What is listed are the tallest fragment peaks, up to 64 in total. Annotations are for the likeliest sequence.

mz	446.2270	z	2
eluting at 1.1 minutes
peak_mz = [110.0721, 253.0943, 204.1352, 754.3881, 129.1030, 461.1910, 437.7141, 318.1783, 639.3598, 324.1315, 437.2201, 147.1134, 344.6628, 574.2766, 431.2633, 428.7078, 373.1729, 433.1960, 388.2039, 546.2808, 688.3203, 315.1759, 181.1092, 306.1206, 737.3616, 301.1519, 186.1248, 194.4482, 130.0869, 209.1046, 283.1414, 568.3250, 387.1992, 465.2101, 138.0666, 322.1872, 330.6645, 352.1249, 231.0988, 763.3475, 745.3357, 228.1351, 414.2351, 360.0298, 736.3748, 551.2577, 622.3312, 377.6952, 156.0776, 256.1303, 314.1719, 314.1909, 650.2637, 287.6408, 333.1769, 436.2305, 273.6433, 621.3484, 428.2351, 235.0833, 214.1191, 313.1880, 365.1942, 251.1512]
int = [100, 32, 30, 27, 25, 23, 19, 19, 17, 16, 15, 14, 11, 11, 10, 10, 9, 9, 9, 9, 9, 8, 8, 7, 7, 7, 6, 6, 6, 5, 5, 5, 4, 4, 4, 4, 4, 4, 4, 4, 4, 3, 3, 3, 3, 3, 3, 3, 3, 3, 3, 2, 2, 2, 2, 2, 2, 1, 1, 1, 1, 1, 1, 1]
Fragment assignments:
147.1134 y1 +K
204.1352 y2 +G
318.1783 y3 +N
431.2633 y4 +L
568.3250 y5 +H
639.3598 y6 +A
754.3881 y7 +D
377.6952 y7^2
253.0943 b2 +HD
324.1315 b3 +A
461.1910 b4 +H
231.0988 b4^2
574.2766 b5 +L
287.6408 b5^2
688.3203 b6 +N
344.6628 b6^2
745.3357 b7 +G
373.1729 b7^2
129.1030 y1-H2O
130.0869 y1-NH3
186.1248 y2-H2O
301.1519 y3-NH3
414.2351 y4-NH3
622.3312 y6-NH3
736.3748 y7-H2O
737.3616 y7-NH3
235.0833 b2-H2O
306.1206 b3-H2O
433.1960 a4
546.2808 a5
437.2201 parent-H2O^2
437.7141 parent-NH3^2
181.1092 int AH-CO
209.1046 int AH
228.1351 int LN
251.1512 int HL
322.1872 int AHL
365.1942 int HLN
436.2305 int AHLN
110.0721 H immonium
Proposed sequence: HDAHLNGK (0.99)
PTMs: none
Chemical formula: C37H58N14O12
Source protein: Apolipoprotein B-100 (APOB, P04114)
Position in protein: 3021-3028
Neutral mass: 890.439 Da

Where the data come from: The material is from Homo sapiens. The sample: material: blood plasma; clinical group: obesity; extract: undepleted plasma digest. Proteolysis: trypsin. Fragmentation type: HCD.